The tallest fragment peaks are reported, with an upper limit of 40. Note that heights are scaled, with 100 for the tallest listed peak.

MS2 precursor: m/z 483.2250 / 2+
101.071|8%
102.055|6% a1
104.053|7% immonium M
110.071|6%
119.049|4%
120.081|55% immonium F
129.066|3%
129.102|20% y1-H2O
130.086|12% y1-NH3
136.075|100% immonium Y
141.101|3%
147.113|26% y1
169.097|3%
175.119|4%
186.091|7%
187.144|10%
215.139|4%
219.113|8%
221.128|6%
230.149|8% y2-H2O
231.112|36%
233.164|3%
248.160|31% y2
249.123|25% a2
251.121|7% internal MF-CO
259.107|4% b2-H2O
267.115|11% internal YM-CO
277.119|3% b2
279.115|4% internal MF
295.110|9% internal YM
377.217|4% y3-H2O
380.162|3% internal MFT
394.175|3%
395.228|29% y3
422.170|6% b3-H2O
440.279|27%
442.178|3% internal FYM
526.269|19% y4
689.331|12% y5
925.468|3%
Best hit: EFYMFTK
Certainty: very strong
PTMs: none
Mass error: -1.0 ppm
Protein's organism: Drosophila melanogaster
Residues whose order the peaks leave open: E1-F2

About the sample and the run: This sample is of Drosophila melanogaster origin. Protein cleavage by trypsin. Recorded with HCD fragmentation (instrument: Q Exactive).